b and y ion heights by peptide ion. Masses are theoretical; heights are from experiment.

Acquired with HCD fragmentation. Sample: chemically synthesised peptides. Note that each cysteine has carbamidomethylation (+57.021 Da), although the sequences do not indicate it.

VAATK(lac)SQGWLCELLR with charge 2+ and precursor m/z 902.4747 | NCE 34
171.113 70 b2+
175.119 58 y1+
242.150 39 b3+
288.203 100 y2+
343.198 15 b4+
401.287 21 y3+
530.330 14 y4+
543.314 6 b5+
1046.545 38 y8+

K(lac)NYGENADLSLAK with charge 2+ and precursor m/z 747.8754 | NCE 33
147.113 39 y1+
218.150 46 y2+
315.166 100 b2+
331.234 14 y3+
418.266 40 y4+
478.230 38 b3+
531.350 27 y5+
646.377 21 y6+
674.823 18 b12++
717.414 10 y7+
831.457 34 y8+
960.500 11 y9+
1017.521 70 y10+
1180.584 73 y11+
1277.601 10 b11+
1294.627 26 y12+

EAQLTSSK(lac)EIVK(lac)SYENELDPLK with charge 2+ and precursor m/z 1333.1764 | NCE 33
147.113 21 y1+
329.146 46 b3+
357.250 98 y3+
442.230 32 b4+
472.277 17 y4+
714.403 18 y6+
828.446 32 y7+
917.457 19 b8+
957.489 18 y8+
1120.552 40 y9+
1207.584 100 y10+
1407.700 62 y11+
1506.769 60 y12+
1619.853 15 y13+
1748.895 24 y14+

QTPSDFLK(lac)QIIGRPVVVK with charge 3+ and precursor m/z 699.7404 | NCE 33
147.113 36 y1+
173.128 10 y3++
230.114 28 b2+
246.181 30 y2+
327.166 7 b3+
377.750 8 y7++
490.834 7 y9++
541.371 6 y5+
554.864 9 y10++
654.922 22 y11++
711.464 9 y12++
754.493 39 y7+
784.998 16 y13++
842.511 25 y14++
867.577 44 y8+
886.027 38 y15++
934.554 100 y16++
980.661 30 y9+
1108.720 38 y10+
1308.836 17 y11+

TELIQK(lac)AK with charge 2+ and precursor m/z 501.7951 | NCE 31
147.113 16 y1+
218.150 7 y2+
231.098 100 b2+
344.182 23 b3+
386.750 2 y6++
393.224 1 b6++
418.266 20 y3+
457.266 3 b4+
546.325 41 y4+
585.324 1 b5+
659.409 45 y5+
772.493 77 y6+
901.535 5 y7+

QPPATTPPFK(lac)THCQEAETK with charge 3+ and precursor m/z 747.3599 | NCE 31
147.113 44 y1+
226.119 28 b2+
248.160 100 y2+
377.203 28 y3+
448.240 28 y4+
495.256 5 b5+
501.719 1 y8++
552.243 4 y9++
577.283 21 y5+
693.357 1 b7+
705.341 11 y6+
768.369 13 b13++
822.888 1 y13++
932.438 4 b16++
996.960 4 b17++
1007.981 10 y17++
1056.507 1 y18++

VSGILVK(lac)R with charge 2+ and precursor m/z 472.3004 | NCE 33
175.119 19 y1+
187.108 20 b2+
244.129 13 b3+
294.197 5 y4++
350.739 1 y5++
357.213 5 b4+
375.235 15 y2+
470.297 2 b5+
474.303 43 y3+
587.388 100 y4+
700.472 12 y5+
757.493 87 y6+
844.525 93 y7+

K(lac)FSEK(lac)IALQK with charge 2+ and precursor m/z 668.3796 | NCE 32
147.113 62 y1+
275.171 26 y2+
348.192 27 b2+
388.255 23 y3+
435.224 19 b3+
451.271 7 y7++
459.293 47 y4+
531.297 100 b8++
564.266 12 b4+
572.377 11 y5+
764.383 12 b5+
772.493 10 y6+
877.467 6 b6+
988.567 86 y8+
1189.646 2 b9+

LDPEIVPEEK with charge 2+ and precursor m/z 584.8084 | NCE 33
147.113 13 y1+
229.118 11 b2+
276.155 20 y2+
301.163 5 y5++
326.171 3 b3+
405.198 2 y3+
455.214 7 b4+
470.753 71 y8++
502.251 100 y4+
568.298 3 b5+
601.319 40 y5+
714.403 41 y6+
843.446 30 y7+
940.499 18 y8+
1055.526 2 y9+

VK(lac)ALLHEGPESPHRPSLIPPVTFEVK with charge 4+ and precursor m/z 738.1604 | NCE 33
147.113 28 y1+
246.181 35 y2+
300.192 41 b2+
367.732 10 b6++
371.229 38 b3+
375.224 6 y3+
410.234 18 y7++
432.253 5 b7++
458.761 94 y8++
460.764 7 b8++
484.313 11 b4+
522.292 11 y4+
597.397 10 b5+
603.320 6 b16+++
623.340 17 y5+
641.015 16 b17+++
665.854 6 b12++
678.709 13 b18+++
722.408 6 y6+
734.456 10 b6+
785.081 17 y21+++
812.434 10 b14++
819.461 56 y7+
858.993 13 y15++
860.471 7 y23+++
863.499 13 b7+
884.150 48 y24+++
902.509 14 y16++
904.476 8 b16++
916.514 100 y8+
920.520 10 b8+
950.855 24 y25+++
961.018 72 b17++
1015.557 18 y18++
1017.560 50 b18++
1017.573 50 b9+
1044.068 46 y19++
1108.589 22 y20++
1114.613 7 b20++
1146.615 5 b10+
1177.119 7 y21++
1233.647 6 b11+
1233.661 6 y22++

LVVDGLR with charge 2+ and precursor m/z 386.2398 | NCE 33
175.119 91 y1+
213.160 53 b2+
288.203 31 y2+
345.224 3 y3+
460.251 33 y4+
559.320 100 y5+
658.388 33 y6+

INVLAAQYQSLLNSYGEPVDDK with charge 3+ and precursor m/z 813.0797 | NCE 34
147.113 24 y1+
228.134 75 b2+
262.140 21 y2+
327.203 52 b3+
377.167 23 y3+
440.287 6 b4+
511.324 10 b5+
573.288 100 y5+
582.361 9 b6+
702.330 4 y6+
710.420 7 b7+
759.352 41 y7+
873.483 5 b8+
922.415 25 y8+
1009.447 21 y9+
1088.573 10 b10+
1123.490 34 y10+
1236.574 12 y11+
1436.690 8 y13+

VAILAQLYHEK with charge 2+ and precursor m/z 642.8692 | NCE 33
147.113 9 y1+
171.113 48 b2+
276.155 7 y2+
284.197 52 b3+
397.281 7 b4+
409.214 2 y6++
413.214 38 y3+
444.732 8 y7++
468.318 2 b5+
501.274 11 y8++
557.816 11 y9++
576.278 30 y4+
593.335 4 y10++
596.377 2 b6+
689.362 21 y5+
817.420 27 y6+
888.457 100 y7+
1001.541 79 y8+
1009.583 2 b9+
1114.625 23 y9+
1185.663 7 y10+

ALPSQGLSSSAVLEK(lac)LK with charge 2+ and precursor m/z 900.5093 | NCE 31
147.113 77 y1+
185.128 49 b2+
260.197 23 y2+
282.181 4 b3+
369.213 14 b4+
460.313 18 y3+
497.272 23 b5+
554.293 24 b6+
567.324 2 y10++
589.356 25 y4+
652.377 2 y12++
702.440 38 y5+
754.409 3 b8+
801.508 24 y6+
808.449 100 y15++
841.441 16 b9+
872.545 24 y7+
959.577 18 y8+
1046.609 30 y9+
1098.579 8 b12+
1133.641 73 y10+
1246.725 4 y11+
1303.747 59 y12+
1431.805 8 y13+
1518.837 18 y14+